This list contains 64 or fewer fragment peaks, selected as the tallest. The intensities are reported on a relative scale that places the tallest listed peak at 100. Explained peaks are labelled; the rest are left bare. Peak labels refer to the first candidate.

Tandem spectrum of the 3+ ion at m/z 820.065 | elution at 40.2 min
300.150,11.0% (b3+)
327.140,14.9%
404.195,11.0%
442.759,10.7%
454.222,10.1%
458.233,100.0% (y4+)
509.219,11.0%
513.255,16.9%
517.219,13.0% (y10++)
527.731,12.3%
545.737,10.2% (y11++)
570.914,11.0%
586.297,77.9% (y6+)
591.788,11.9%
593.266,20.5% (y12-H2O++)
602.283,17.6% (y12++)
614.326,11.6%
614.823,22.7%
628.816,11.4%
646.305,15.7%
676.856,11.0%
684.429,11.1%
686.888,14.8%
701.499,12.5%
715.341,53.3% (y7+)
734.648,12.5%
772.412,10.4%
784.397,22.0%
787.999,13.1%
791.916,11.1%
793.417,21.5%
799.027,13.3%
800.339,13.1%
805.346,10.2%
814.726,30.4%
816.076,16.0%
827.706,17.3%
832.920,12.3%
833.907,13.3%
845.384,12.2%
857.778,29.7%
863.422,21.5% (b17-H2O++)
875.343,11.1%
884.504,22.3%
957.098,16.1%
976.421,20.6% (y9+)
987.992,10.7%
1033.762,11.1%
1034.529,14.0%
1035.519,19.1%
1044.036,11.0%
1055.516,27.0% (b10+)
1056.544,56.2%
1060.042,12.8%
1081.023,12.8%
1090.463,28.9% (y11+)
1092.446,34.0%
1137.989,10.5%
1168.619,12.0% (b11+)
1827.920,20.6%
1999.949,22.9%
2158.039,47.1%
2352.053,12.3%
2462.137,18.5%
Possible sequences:
#1 AEVDLFHATALSLGGTC(cam)EGAPGER [very likely, 90%]
Chemical formula: C104H164N30O37S | Explained intensity: 33% | Bond coverage: 10 of 23 | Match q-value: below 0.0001 | Protein's organism: Caulobacter vibrioides | Measured neutral mass: 2457.173 Da | Residues the ladder does not order: A1-V3, D4-A10, T16-C17, G19-A20, P21-R24

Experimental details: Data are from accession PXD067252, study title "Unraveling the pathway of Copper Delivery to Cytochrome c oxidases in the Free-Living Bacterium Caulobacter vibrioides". Sample source (organism): Caulobacter vibrioides NA1000. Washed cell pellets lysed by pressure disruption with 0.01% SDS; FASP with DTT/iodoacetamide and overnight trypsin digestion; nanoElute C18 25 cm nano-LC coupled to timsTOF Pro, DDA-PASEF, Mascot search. Proteins were digested with trypsin. The instrument was timsTOF Pro.